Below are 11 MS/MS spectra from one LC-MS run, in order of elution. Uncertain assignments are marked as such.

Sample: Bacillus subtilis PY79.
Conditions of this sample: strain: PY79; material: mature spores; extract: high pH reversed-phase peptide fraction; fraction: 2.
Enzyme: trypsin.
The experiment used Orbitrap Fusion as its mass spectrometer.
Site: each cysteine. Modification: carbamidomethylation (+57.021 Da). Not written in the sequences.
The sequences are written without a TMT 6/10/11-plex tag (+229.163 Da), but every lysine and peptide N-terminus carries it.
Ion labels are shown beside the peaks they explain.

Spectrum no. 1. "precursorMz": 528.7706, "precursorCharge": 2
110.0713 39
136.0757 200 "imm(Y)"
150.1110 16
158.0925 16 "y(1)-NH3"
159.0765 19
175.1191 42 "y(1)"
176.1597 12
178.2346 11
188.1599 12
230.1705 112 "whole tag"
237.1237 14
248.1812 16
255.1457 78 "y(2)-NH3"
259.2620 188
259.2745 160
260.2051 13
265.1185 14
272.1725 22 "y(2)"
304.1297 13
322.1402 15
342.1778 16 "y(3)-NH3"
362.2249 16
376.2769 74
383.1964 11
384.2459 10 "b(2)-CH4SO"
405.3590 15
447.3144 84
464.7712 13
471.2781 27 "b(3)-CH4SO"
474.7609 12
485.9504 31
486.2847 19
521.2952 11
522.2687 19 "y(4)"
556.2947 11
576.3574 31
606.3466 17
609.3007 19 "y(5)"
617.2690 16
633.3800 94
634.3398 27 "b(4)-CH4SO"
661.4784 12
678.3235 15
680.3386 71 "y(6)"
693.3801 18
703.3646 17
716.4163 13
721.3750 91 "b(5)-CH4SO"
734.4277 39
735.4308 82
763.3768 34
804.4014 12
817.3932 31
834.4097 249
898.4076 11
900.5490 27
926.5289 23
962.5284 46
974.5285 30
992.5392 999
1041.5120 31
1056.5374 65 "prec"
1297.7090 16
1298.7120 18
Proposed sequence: M[Oxidation]ASYSPR (90%)
Bond coverage: 5 of 6
Termini: one end was not made by the enzyme

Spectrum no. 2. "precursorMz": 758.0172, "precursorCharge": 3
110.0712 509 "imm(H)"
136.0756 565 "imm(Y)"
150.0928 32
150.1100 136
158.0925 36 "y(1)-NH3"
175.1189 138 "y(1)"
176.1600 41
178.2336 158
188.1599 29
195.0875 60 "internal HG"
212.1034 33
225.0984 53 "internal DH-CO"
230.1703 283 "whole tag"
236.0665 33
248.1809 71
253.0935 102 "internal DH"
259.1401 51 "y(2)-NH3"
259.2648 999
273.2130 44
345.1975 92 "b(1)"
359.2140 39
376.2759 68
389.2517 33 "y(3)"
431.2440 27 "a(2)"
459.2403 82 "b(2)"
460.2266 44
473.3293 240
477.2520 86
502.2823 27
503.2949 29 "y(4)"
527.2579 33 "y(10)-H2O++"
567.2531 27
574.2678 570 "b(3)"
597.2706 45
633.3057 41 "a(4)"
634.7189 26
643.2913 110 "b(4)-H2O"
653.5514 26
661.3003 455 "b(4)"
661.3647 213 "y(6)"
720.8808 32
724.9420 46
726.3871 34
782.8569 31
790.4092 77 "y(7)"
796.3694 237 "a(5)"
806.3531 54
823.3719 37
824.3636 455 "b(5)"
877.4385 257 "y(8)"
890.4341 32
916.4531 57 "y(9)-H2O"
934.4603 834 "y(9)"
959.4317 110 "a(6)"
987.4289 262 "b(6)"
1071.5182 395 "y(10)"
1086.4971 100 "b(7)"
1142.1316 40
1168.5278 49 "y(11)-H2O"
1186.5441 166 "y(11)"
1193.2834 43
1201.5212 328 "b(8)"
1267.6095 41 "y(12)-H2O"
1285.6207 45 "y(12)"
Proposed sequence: DNN[Deamidated]SYYVDHGSEGTNITR (70%); else DN[Deamidated]NSYYVDHGSEGTNITR (30%)
Positional isomers that this scan does not fully resolve.

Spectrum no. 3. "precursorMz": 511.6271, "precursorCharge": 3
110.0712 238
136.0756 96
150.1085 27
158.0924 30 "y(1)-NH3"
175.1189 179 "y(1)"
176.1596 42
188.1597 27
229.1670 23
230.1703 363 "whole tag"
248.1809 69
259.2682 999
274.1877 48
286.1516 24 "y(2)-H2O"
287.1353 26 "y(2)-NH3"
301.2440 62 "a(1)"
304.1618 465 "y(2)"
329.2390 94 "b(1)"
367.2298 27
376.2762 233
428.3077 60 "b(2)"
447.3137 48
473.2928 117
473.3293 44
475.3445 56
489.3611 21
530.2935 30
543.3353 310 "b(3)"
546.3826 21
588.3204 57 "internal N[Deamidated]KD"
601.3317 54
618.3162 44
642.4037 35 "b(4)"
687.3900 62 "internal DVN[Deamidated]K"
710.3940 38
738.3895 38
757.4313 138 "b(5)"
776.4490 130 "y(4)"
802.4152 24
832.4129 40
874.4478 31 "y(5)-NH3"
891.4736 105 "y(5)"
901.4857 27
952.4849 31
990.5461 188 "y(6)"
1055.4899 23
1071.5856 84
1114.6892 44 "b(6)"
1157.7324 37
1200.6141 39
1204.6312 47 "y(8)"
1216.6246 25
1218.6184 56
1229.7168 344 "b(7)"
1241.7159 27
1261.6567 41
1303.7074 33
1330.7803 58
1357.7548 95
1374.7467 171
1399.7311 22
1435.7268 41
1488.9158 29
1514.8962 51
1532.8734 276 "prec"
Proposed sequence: VVDVN[Deamidated]KDER (99%)
Bond coverage: 8 of 8

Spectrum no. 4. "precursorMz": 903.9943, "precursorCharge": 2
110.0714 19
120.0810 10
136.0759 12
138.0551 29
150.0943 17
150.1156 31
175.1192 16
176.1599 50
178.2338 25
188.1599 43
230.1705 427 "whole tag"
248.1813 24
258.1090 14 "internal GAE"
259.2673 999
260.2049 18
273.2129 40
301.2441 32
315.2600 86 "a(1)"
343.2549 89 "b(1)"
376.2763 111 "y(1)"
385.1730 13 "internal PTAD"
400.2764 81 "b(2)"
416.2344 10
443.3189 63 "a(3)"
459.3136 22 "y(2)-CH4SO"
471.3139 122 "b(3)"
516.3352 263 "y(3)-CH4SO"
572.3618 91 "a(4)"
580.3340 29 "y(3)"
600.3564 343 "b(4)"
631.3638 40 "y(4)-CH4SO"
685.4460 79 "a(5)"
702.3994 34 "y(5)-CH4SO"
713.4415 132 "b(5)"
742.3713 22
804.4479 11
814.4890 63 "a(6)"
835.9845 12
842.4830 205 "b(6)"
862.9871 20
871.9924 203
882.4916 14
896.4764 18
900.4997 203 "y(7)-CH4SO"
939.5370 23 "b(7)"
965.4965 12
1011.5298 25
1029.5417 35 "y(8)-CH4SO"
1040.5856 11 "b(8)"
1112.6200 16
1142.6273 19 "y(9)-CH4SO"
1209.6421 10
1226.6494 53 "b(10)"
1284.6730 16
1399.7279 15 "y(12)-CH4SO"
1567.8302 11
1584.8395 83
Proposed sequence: LGAEIEPTADGM[Oxidation]K isolated at M+1 (99%)
Bond coverage: 10 of 12

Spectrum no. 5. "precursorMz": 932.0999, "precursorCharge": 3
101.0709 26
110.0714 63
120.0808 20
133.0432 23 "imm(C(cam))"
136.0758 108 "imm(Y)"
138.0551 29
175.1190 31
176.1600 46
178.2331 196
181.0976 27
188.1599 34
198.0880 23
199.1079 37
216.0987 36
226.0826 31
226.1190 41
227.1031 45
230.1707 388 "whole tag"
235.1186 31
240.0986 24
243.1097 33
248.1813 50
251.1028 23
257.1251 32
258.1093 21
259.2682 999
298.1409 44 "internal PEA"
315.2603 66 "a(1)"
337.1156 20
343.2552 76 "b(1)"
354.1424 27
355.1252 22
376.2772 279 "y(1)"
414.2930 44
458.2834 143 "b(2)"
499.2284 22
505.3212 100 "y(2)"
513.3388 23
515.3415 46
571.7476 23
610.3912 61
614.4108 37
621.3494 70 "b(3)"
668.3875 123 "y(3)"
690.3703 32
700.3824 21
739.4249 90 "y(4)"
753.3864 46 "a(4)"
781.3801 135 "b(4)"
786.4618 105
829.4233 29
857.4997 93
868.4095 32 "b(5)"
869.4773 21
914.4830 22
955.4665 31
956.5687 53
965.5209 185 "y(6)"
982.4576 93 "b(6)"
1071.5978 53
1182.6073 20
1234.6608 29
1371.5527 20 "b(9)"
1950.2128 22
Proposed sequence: LDYCSNCNDELNTPEAYEK isolated at M+1 (98%)
Bond coverage: 12 of 18

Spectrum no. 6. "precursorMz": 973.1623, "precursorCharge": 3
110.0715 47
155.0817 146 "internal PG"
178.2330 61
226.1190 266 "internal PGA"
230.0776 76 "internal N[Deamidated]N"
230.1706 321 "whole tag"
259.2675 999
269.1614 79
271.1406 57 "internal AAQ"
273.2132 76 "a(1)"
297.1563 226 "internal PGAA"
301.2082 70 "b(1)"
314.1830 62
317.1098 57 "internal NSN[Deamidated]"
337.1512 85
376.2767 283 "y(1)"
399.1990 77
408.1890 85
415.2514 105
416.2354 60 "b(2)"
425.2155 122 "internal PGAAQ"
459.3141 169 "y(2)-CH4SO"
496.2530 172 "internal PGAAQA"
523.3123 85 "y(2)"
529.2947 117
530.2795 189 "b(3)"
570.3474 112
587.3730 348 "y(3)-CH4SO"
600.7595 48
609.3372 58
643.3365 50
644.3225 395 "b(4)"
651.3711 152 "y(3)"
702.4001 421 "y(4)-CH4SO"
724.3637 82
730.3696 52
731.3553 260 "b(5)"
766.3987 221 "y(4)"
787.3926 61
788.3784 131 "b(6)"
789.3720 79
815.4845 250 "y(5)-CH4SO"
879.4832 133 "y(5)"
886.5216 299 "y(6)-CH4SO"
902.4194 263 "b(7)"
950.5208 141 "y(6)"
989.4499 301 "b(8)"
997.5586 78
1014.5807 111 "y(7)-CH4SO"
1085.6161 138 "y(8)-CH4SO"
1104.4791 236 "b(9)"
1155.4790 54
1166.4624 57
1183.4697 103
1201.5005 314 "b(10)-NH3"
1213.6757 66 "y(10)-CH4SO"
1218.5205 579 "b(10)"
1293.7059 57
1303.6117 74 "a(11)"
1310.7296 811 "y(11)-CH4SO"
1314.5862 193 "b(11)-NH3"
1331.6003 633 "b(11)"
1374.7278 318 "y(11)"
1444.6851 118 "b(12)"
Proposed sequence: AN[Deamidated]NNSGNSN[Deamidated]NLLVPGAAQAIDQM[Oxidation]K (35%); else ANN[Deamidated]NSGNSN[Deamidated]NLLVPGAAQAIDQM[Oxidation]K (30%); else ANNN[Deamidated]SGNSN[Deamidated]NLLVPGAAQAIDQM[Oxidation]K (25%)
Positional isomers that this scan does not fully resolve.

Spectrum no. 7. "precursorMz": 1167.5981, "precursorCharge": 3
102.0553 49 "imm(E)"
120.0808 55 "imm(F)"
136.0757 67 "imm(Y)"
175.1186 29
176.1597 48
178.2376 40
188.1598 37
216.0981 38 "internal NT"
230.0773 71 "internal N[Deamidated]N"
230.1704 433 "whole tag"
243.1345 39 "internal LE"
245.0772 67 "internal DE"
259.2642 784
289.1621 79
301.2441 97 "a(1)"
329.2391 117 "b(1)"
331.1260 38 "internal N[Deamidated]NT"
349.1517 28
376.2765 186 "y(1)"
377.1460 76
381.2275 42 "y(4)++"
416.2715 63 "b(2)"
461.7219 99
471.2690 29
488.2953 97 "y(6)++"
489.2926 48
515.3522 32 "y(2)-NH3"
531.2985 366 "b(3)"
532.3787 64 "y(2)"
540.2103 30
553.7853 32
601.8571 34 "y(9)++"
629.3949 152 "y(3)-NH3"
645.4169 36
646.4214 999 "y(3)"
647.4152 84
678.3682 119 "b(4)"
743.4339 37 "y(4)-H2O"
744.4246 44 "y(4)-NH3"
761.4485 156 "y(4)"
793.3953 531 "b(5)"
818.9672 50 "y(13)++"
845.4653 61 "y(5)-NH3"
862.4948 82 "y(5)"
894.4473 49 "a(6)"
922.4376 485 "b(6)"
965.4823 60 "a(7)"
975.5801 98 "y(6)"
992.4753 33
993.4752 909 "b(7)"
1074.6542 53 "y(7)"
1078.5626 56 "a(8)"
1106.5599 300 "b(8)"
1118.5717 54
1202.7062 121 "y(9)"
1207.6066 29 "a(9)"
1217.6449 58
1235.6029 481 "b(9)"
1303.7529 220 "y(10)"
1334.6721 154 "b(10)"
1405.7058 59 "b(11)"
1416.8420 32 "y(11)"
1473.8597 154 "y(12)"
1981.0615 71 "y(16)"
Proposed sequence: VSDFDEALEVAN[Deamidated]NTEYGLTGAVITN[Deamidated]NRK (65%); else VSDFDEALEVANN[Deamidated]TEYGLTGAVITN[Deamidated]NRK (15%); else VSDFDEALEVANNTEYGLTGAVITN[Deamidated]NRK isolated at M+1 (15%)

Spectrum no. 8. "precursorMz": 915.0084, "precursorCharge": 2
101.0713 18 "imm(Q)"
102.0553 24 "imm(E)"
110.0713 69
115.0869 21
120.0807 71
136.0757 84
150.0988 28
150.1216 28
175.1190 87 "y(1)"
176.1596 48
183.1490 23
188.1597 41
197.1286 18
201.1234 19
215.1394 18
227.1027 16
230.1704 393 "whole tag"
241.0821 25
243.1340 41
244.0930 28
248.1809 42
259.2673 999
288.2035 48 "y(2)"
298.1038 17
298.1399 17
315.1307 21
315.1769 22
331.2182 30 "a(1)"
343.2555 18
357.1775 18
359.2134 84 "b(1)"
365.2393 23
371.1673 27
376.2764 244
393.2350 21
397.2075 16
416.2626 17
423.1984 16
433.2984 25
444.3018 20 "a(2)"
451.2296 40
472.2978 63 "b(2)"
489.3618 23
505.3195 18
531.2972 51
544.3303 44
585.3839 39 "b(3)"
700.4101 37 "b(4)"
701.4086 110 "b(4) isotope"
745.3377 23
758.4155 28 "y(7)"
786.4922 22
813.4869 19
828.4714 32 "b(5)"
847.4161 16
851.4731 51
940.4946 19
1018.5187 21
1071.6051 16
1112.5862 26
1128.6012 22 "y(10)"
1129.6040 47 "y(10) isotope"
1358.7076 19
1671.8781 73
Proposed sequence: ELLDQLENAGVEIR isolated at M+1 (90%)
Bond coverage: 8 of 13

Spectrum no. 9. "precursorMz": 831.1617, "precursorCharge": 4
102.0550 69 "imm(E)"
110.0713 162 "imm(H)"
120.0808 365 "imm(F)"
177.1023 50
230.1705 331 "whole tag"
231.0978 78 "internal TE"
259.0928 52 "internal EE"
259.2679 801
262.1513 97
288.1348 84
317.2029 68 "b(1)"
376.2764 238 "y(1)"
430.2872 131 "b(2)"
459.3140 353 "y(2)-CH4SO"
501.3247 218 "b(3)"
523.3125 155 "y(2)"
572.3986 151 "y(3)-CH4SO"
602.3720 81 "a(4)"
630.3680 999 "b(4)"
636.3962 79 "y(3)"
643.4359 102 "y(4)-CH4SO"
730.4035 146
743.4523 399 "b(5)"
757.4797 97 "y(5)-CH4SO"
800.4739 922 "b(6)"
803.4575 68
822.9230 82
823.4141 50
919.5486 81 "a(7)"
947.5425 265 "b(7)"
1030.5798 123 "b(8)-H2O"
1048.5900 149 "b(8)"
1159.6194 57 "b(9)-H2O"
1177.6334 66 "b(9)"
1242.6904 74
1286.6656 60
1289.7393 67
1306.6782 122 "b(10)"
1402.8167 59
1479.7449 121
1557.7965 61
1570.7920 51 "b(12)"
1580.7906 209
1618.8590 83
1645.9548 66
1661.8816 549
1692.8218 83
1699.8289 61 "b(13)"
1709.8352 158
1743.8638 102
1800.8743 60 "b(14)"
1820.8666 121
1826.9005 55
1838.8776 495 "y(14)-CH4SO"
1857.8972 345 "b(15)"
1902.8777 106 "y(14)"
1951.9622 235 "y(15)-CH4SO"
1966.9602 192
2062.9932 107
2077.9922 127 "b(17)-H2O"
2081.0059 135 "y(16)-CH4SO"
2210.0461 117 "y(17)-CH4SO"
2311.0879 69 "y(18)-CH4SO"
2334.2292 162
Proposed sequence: SLAEIGFTEEIEETGHTFEENAIM[Oxidation]K with a sodium ion in place of a proton (+21.982 Da); the site is not settled (90%)

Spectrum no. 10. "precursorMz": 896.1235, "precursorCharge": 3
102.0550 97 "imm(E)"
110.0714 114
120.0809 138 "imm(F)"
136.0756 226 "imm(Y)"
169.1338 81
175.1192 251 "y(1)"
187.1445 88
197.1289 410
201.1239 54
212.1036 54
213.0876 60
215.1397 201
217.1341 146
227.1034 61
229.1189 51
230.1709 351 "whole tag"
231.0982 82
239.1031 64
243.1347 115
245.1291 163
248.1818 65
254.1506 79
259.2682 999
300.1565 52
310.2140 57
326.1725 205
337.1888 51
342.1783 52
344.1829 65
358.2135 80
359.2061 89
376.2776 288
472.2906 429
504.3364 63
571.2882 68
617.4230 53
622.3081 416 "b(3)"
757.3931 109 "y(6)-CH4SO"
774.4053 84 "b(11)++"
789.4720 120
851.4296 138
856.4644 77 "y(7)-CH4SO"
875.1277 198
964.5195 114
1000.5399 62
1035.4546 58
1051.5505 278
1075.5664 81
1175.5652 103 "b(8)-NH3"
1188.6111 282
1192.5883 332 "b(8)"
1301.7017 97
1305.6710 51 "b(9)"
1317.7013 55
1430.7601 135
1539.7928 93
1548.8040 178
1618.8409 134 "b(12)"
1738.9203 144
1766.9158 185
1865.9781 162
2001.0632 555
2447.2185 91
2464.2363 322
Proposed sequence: YNDIREGDILEAFVM[Oxidation]QEIER isolated at M+1 (65%)

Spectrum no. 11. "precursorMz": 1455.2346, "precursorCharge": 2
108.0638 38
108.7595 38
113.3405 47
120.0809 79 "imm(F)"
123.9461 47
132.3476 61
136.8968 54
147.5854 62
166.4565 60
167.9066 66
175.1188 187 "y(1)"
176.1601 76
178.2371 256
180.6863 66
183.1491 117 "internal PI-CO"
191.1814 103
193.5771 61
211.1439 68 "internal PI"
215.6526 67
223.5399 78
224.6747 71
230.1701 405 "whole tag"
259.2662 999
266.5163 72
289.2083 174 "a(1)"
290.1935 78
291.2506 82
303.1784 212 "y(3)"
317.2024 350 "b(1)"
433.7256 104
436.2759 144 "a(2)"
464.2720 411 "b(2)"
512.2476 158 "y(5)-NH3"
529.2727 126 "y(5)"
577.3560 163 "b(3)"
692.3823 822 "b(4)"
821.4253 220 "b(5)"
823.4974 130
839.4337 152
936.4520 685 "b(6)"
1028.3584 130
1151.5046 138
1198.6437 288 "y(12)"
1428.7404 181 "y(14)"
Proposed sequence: SFLDEN[Deamidated]GFLDIETPILTGSTPEGAR (90%)
Bond coverage: 11 of 24